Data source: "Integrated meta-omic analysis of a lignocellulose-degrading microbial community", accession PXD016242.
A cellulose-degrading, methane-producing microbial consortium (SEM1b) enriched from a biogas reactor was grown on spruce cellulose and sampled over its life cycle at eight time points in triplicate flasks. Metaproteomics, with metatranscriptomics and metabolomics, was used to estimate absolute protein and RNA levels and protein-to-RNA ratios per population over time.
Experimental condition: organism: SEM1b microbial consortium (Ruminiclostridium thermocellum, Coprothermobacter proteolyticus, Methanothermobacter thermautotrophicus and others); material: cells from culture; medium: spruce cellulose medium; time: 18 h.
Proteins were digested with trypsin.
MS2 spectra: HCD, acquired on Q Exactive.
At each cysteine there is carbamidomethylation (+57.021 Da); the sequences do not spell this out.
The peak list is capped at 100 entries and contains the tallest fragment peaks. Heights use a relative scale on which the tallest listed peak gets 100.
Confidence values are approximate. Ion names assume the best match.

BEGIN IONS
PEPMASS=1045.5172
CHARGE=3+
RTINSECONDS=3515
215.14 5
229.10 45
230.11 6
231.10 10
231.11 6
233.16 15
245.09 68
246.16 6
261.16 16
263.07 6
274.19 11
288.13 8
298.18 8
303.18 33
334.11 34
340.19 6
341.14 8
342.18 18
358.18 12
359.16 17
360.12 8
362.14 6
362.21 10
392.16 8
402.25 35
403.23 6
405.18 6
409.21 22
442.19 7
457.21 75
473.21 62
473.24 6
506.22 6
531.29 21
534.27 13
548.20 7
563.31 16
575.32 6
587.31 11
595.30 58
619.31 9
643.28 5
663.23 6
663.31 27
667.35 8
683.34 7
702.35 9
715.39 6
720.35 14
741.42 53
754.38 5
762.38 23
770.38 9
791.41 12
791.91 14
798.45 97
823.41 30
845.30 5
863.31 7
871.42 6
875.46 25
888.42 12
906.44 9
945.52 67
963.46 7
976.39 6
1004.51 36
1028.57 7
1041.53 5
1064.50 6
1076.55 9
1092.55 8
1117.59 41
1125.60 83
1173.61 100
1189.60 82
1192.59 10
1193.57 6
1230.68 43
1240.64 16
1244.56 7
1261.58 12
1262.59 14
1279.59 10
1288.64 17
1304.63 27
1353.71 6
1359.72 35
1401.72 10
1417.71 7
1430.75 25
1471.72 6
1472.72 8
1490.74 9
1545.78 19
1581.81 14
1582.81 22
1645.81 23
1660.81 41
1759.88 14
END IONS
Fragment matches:
246.16  y(2) +AR
303.18  y(3) +G
402.25  y(4) +V
531.29  y(5) +E
741.42  y(7) +PI
798.45  y(8) +G
945.52  y(9) +F
1092.55  y(10) +M[Oxidation]
1189.60  y(11) +P
595.30  y(11)^2
1304.63  y(12) +D
1417.71  y(13) +L
1645.81  y(15) +PM
823.41  y(15)^2
261.16  b(2) +LF
362.21  b(3) +T
619.31  b(5) +EQ
720.35  b(6) +T
906.44  b(7) +W
963.46  b(8) +G
1064.50  b(9) +T
1279.59  b(11) +QS
1125.60  y(11)-64
563.31  y(11)-64^2
1240.64  y(12)-64
1353.71  y(13)-64
1581.81  y(15)-64
791.41  y(15)-64^2
473.24  b(4)-18
702.35  b(6)-18
888.42  b(7)-18
1261.58  b(11)-18
1471.72  b(13)-18
233.16  a(2)
298.18  internal-SPL
340.19  internal-PIE
341.14  internal-TEQ-18
342.18  internal-LPM
359.16  internal-TEQ
360.12  internal-DPM[Oxidation]
392.16  internal-PM[Oxidation]F
457.21  internal-PMLD
473.21  internal-LDPM[Oxidation]
506.22  internal-FTEQ
667.35  internal-PLPMLD
791.91  y(15)-64^2 isotope
1262.59  b(11)-18 isotope
1472.72  b(13)-18 isotope
1582.81  y(15)-64 isotope
Suggested sequence: LFTEQTWGTQSPLPMLDPM[Oxidation]FGPIEVGAR (prob. 0.70) or LFTEQTWGTQSPLPM[Oxidation]LDPMFGPIEVGAR (prob. 0.30)
The site of the modification is ambiguous.
Protein match: Membrane protease subunit, stomatin/prohibitin family, contains C-terminal Zn-ribbon domain (Cthe_1756, A3DG98)
Protein positions: 102-129
Species: Acetivibrio thermocellus